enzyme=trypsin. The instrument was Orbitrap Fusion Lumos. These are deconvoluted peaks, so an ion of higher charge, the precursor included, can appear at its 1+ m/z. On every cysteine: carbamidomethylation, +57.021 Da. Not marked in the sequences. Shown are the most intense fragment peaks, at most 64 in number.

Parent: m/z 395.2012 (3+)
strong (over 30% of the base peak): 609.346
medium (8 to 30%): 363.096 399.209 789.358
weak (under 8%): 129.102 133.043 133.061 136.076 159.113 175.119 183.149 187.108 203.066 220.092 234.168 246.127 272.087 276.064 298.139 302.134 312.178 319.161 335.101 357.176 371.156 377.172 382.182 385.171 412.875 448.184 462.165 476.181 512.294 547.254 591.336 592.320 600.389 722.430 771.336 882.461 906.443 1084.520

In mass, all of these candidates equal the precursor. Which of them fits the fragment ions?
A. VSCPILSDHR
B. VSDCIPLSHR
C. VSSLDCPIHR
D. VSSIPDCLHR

The answer is B. Matched fragment ions of the b and y series: 4 for A, 11 for B, 4 for C and 4 for D.

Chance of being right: 99%
Labelled peaks:
* 609.346 = y5
* 363.096 = internal-SDC
* 399.209 = y3
* 276.064 = internal-DC
* 722.430 = y6
* 512.294 = y4
* 133.043 = imm(C(cam))
* 175.119 = y1
* 882.461 = y7
* 159.113 = a2
* 1084.520 = y9
* 592.320 = y5-NH3
* 187.108 = b2
* 462.165 = b4
* 203.066 = internal-SD
* 312.178 = y2
* 591.336 = y5-H2O
* 476.181 = internal-SDCI
* 382.182 = y3-NH3
* 302.134 = b3